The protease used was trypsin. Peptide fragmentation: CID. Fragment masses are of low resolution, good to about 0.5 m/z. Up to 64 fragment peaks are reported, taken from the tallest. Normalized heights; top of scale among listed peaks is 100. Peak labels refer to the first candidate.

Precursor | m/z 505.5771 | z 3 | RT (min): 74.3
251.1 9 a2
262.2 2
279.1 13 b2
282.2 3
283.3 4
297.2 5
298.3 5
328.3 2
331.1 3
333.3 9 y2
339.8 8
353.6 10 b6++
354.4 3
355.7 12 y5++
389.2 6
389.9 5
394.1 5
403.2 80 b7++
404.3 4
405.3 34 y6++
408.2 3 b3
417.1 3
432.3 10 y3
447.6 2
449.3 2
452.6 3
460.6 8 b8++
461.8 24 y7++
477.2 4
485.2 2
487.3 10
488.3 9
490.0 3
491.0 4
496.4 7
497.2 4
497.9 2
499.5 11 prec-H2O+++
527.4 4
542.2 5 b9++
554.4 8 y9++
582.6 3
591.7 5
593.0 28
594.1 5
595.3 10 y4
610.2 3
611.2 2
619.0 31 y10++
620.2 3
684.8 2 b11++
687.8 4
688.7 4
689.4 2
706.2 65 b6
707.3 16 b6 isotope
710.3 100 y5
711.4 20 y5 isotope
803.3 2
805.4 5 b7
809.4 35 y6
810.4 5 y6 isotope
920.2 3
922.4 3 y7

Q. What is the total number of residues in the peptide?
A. A total of 12 residues.

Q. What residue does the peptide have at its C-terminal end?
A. Lysine, written K.

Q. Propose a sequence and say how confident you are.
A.
1. DYEGQIVDYVWK [99%]

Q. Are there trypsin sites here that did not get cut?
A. It has none.

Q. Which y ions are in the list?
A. y2, y3, y4, y5, y6, y7, y9 and y10.